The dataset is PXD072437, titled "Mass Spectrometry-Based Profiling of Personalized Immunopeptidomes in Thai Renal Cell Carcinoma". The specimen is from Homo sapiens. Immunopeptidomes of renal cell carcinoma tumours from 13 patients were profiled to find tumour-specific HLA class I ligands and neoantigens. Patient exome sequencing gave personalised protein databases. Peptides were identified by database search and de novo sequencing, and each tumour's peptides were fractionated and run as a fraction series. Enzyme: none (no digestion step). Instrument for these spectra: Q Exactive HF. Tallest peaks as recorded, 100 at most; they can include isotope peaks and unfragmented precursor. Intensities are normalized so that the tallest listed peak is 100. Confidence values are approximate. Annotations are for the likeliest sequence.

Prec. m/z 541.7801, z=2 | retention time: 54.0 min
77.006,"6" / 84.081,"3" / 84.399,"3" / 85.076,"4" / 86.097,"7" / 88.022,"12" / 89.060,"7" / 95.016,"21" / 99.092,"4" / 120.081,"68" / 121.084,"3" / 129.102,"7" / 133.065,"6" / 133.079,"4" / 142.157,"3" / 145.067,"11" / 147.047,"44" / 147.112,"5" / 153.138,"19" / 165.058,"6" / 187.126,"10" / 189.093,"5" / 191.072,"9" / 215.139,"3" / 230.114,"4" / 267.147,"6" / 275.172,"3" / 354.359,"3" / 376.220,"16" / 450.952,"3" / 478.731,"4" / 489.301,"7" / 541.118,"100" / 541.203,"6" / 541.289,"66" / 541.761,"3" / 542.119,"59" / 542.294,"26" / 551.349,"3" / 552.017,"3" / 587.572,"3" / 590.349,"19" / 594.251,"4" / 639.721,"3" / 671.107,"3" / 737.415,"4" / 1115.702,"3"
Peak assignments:
y1 +K 147.112
y2 +Q 275.172
y3 +T 376.220
y4 +I 489.301
y5 +T 590.349
y6 +F 737.415
b5 594.251
y1-H2O 129.102
K-NH3 immonium 84.081
L/I immonium 86.097
F immonium 120.081
F immonium M+1 121.084
Best candidate: [-17.0265]-QSFFTITQK, 0.99
Mods: cyclisation to pyroglutamate on the N-terminus
Mass error: +1.1 ppm
Intensity explained: 24%
Bond coverage: 6 of 8
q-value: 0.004
Protein's organism: Homo sapiens
Observed mass: 1081.546 Da
Residues the ladder does not order: Q1-F3